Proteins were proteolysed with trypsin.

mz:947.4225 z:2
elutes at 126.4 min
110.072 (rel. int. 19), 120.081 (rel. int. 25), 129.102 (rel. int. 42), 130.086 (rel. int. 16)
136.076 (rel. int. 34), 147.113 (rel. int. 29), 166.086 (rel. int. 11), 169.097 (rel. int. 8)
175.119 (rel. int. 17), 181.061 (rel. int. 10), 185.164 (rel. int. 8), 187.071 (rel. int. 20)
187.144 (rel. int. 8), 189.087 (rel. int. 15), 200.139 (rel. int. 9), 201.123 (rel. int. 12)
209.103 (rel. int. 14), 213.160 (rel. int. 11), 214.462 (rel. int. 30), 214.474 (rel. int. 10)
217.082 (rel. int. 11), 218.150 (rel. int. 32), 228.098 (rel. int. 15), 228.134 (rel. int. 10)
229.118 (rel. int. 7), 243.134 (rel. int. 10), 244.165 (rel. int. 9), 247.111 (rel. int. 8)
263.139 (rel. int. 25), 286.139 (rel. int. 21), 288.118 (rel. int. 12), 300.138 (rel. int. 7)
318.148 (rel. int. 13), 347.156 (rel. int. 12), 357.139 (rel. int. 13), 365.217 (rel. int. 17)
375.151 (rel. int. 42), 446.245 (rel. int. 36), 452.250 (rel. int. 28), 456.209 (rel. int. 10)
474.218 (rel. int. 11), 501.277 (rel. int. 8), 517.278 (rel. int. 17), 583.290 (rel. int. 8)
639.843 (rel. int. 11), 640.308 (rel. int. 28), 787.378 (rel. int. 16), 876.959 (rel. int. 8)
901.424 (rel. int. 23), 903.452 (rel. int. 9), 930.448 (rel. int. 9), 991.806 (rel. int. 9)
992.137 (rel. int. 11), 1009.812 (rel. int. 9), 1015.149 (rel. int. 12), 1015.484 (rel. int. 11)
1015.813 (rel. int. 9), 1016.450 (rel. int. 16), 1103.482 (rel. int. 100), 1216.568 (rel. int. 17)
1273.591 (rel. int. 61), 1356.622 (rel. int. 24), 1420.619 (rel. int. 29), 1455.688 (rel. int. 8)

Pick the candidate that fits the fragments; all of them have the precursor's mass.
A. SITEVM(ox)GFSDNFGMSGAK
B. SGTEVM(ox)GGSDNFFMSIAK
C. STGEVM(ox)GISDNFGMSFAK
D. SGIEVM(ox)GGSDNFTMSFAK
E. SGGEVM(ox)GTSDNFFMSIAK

Option: C; peptide: STGEVM(ox)GISDNFGMSFAK. b and y ions matched: 3 for A, 7 for B, 16 for C, 5 for D and 2 for E.

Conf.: 0.99
Fragment matches: [(147.113, "y1"), (218.150, "y2"), (365.217, "y3"), (452.250, "y4"), (583.290, "y5"), (640.308, "y6"), (787.378, "y7"), (901.424, "y8"), (1016.450, "y9"), (1103.482, "y10"), (1216.568, "y11"), (1273.591, "y12"), (1420.619, "y13"), (189.087, "b2"), (375.151, "b4"), (474.218, "b5"), (129.102, "y1-H2O"), (130.086, "y1-NH3"), (200.139, "y2-H2O"), (201.123, "y2-NH3"), (1356.622, "y13-CH4SO"), (1455.688, "y14-CH4SO"), (228.098, "b3-H2O"), (357.139, "b4-H2O"), (456.209, "b5-H2O"), (347.156, "a4"), (187.071, "internal GE"), (229.118, "internal EV"), (247.111, "internal VM(ox)"), (286.139, "internal GEV"), (288.118, "internal TGE"), (318.148, "internal M(ox)GI"), (120.081, "imm(F)")]